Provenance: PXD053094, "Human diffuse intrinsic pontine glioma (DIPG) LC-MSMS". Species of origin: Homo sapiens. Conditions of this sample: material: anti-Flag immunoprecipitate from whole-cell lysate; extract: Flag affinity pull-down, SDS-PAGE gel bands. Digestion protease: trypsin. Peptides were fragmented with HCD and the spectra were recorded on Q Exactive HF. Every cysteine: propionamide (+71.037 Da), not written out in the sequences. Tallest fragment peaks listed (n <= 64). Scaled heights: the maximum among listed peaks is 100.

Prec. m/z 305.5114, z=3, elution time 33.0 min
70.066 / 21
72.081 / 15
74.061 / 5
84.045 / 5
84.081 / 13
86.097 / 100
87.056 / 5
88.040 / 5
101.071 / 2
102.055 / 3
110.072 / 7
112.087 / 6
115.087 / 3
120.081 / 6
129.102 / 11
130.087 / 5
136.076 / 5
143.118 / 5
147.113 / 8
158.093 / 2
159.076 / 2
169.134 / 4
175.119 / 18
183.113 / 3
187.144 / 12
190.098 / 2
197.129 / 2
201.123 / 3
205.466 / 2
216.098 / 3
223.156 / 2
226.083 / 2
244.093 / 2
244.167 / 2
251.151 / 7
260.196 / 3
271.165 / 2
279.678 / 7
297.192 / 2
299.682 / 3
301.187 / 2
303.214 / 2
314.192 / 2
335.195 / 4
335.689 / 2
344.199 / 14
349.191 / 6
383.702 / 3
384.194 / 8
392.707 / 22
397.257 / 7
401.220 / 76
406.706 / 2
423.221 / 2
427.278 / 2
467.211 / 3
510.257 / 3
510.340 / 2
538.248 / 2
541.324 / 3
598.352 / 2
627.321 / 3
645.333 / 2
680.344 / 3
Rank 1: LNENRIR
Probability correct: 99%
Lower-ranked matches: none in contention
Formula: C37H67N15O12
Intensity explained: 57%
Bonds covered: 5 of 6
Protein: Protein ELFN1 (ELFN1, P0C7U0)
Residues: 67-73
Taxon: Homo sapiens
Order not shown by the fragments: N4-R5
Marked peaks: E-H2O immonium (84.05), L/I immonium (86.10), N immonium (87.06), E immonium (102.06), R-NH3 immonium (112.09), y1-NH3 (158.09), y1 (175.12), NE-CO internal (216.10), NE-H2O internal (226.08), NE internal (244.09), y4-NH3^2 (271.17), y4^2 (279.68), y5-H2O^2 (335.20), y5-NH3^2 (335.69), y5^2 (344.20), y6-NH3^2 (392.71), y6^2 (401.22), y3-NH3 (427.28), y4-NH3 (541.32), b5 (627.32)